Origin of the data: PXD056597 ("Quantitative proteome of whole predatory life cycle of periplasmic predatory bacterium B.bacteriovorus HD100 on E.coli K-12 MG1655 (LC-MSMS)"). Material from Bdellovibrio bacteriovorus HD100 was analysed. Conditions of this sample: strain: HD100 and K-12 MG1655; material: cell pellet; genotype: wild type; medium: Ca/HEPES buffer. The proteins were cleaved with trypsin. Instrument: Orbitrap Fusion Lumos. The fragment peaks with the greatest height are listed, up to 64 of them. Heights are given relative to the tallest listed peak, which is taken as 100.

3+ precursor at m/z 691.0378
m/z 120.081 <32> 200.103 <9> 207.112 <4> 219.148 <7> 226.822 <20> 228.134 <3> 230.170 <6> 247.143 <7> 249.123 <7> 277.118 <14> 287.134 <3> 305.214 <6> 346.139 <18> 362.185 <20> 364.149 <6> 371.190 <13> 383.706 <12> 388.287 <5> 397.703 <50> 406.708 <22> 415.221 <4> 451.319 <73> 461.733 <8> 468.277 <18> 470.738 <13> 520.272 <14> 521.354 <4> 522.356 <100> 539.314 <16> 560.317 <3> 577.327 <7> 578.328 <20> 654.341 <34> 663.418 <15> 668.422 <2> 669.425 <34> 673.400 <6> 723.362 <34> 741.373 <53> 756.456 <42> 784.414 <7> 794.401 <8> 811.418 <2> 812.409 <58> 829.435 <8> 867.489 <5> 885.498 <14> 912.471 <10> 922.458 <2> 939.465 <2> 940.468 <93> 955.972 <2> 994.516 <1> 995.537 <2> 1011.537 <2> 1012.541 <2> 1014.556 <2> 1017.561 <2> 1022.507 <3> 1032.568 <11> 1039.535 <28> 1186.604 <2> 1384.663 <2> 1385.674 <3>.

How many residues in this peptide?
Number of residues: 13.

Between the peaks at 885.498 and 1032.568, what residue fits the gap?
Measured gap 147.070 versus residue mass 147.068: a match to phenylalanine (F).

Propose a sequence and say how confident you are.
(tmtpro)-YADSAQVFESFAK(tmtpro)
ID confidence: firm

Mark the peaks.
120.081 imm. F, 200.103 internal-AQ, 219.148 internal-VF-CO, 228.134 internal-QV, 247.143 internal-VF, 249.123 internal-FE-CO, 277.118 internal-FE, 287.134 internal-SAQ, 305.214 tag ion, 346.139 internal-FES-H2O, 364.149 internal-FES, 451.319 y1, 468.277 b1, 522.356 y2, 539.314 b2, 654.341 b3, 669.425 y3, 723.362 b4-H2O, 741.373 b4, 756.456 y4, 784.414 a5, 794.401 b5-H2O, 812.409 b5, 867.489 y5-H2O, 885.498 y5, 912.471 a6, 922.458 b6-H2O, 940.468 b6, 1011.537 a7, 1014.556 y6-H2O, 1022.507 b7-NH3, 1032.568 y6, 1039.535 b7, 1186.604 b8, 1384.663 b10-H2O, 1385.674 b10-H2O isotope

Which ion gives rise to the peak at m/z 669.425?
m/z 669.425 = y3; the last 3 residues (FAK), charge 1+.